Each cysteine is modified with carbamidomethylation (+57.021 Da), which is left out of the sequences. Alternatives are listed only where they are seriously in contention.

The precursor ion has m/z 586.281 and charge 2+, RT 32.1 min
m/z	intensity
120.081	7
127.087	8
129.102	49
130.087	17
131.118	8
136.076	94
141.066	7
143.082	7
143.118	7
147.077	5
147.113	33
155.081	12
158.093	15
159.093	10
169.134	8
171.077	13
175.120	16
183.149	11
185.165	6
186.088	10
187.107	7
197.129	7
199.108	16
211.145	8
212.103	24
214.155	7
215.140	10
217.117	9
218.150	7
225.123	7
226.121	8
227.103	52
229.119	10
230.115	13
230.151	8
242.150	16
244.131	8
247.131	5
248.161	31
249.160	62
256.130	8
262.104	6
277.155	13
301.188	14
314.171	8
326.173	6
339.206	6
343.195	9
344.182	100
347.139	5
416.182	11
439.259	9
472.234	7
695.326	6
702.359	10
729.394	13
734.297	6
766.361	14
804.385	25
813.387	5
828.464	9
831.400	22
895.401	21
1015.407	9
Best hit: YLEAM[Oxidation]QAMAK (0.55); else YLEAMQAM[Oxidation]AK (0.45)
Positional isomers that this scan does not fully resolve.
Assignments for the leading candidate: y(1)-H2O = 129.10, y(1)-NH3 = 130.09, Imm-Y = 136.08, y(1) = 147.11, y(2) = 218.15, a(2) = 249.16, b(2) = 277.16, internal LEA = 314.17, internal AM[Oxidation]Q = 347.14, y(6) = 695.33, y(7)-CH4SO = 702.36, y(7) = 766.36, y(8)-CH4SO = 831.40, y(8) = 895.40

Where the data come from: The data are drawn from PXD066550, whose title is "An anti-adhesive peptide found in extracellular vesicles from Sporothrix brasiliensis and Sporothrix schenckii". Sample from Sporothrix sp. The digest was prepared with trypsin. Recorded with HCD fragmentation (instrument: Orbitrap Exploris 480).